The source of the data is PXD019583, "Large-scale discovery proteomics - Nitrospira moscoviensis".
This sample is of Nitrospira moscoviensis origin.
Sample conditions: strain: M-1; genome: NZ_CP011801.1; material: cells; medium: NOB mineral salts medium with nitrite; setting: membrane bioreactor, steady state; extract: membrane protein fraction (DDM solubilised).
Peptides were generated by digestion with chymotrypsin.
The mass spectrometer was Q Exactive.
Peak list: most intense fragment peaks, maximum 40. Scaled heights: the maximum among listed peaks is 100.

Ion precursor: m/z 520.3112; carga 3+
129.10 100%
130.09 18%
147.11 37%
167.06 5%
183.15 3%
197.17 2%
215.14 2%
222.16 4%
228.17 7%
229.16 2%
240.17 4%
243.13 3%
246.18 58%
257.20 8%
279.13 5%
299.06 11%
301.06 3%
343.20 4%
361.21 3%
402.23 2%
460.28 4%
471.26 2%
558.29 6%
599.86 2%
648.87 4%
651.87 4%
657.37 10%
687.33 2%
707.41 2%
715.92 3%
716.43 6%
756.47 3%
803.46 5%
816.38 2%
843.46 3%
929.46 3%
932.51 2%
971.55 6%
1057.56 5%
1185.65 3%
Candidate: KKKLEESGAKVDVK
P(correct): 0.99
Molecular formula: C68H123N19O22
Calculated monoisotopic mass: 1557.9090 Da
Matched intensity: 83%
From protein: Multifunctional fusion protein (rplJL, A0A0K2G9H7)
Position in protein: 299-312
Protein's organism: Nitrospira moscoviensis
Explained peaks: 129.10 is b2^2, 246.18 is y2, 147.11 is y1, 130.09 is y1-17, 657.37 is b12^2, 257.20 is b2, 228.17 is y2-18, 971.55 is b9, 716.43 is y7, 803.46 is y8, 651.87 is y12^2, 240.17 is b2-17, 648.87 is b12-17^2, 460.28 is y4, 343.20 is y3-18, 361.21 is y3, 715.92 is y13^2, 756.47 is b6, 243.13 is internal LE, 932.51 is y9, 402.23 is y8^2, 599.86 is b11^2, 229.16 is y2-17, 215.14 is internal LE-28